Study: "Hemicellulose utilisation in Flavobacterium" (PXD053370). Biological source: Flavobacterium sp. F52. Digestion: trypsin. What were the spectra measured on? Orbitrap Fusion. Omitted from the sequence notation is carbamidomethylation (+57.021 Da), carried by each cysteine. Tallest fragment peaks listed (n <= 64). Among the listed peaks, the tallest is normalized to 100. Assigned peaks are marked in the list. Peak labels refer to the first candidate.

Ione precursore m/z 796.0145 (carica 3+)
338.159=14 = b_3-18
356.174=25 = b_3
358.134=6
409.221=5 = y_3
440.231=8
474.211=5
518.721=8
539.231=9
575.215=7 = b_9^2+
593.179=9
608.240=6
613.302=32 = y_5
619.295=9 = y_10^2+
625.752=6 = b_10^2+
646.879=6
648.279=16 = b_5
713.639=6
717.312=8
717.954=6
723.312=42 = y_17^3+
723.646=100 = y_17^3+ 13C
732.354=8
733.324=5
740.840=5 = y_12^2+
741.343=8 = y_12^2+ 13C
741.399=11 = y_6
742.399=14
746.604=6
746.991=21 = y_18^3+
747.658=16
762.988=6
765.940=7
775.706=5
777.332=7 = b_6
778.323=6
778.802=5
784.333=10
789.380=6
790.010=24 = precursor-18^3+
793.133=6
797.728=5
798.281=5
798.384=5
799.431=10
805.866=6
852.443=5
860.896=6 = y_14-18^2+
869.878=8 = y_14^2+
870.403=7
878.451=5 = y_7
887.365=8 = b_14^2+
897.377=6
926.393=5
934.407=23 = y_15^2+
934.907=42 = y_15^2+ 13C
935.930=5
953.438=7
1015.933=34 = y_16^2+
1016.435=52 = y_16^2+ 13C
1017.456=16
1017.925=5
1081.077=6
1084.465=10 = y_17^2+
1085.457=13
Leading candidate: FAHYEEEQDTEEHKGFFSR, probability 99%
Modified residues: none; Precursor error: -3.4 ppm; Observed mass: 2385.022 Da